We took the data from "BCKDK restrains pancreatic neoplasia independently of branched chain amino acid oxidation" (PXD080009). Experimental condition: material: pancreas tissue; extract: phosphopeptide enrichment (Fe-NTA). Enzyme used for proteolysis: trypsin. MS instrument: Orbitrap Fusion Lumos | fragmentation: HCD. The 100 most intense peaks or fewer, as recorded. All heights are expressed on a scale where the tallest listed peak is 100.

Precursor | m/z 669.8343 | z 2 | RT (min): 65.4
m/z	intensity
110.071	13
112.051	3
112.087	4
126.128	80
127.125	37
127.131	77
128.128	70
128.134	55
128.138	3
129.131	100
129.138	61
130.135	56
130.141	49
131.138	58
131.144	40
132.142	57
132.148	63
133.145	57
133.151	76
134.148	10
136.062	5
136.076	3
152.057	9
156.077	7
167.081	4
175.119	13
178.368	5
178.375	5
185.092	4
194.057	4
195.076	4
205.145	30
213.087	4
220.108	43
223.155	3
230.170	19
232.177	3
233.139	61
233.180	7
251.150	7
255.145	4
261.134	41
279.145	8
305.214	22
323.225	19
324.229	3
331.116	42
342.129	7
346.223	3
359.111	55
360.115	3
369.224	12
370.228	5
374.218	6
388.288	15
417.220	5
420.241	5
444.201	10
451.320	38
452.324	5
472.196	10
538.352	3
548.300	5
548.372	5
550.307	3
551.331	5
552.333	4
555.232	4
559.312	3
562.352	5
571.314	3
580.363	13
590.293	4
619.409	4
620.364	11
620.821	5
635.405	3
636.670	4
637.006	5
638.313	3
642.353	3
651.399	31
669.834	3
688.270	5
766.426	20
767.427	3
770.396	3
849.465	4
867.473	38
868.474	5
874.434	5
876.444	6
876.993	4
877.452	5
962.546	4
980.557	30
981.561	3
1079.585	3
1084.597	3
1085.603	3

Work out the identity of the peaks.
| m/z | ion |
|---|---|
| 110.071 | H immonium |
| 126.128 | reporter ion |
| 127.125 | reporter ion |
| 127.131 | reporter ion |
| 128.128 | reporter ion |
| 128.134 | reporter ion |
| 128.138 | reporter ion |
| 129.131 | reporter ion |
| 129.138 | reporter ion |
| 130.135 | reporter ion |
| 130.141 | reporter ion |
| 131.138 | reporter ion |
| 131.144 | reporter ion |
| 132.142 | reporter ion |
| 132.148 | reporter ion |
| 133.145 | reporter ion |
| 133.151 | reporter ion |
| 134.148 | reporter ion |
| 251.150 | a2 |
| 261.134 | b2-H2O |
| 279.145 | b2 |
| 305.214 | whole tag |
| 374.218 | b3-H2O |
| 451.320 | y1 |
| 452.324 | y1 13C |
| 550.307 | y7-H3PO4^2 |
| 555.232 | b4-H2O |
| 562.352 | y2-H2O |
| 580.363 | y2 |
| 590.293 | b5-H3PO4 |
| 651.399 | y3 |
| 669.834 | precursor^2 |
| 688.270 | b5 |
| 766.426 | y4 |
| 767.427 | y4 13C |
| 849.465 | y5-H3PO4 |
| 962.546 | y6-H3PO4 |

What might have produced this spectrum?
(ac)-VHLT(ph)DAEK(tmtpro) - 0.99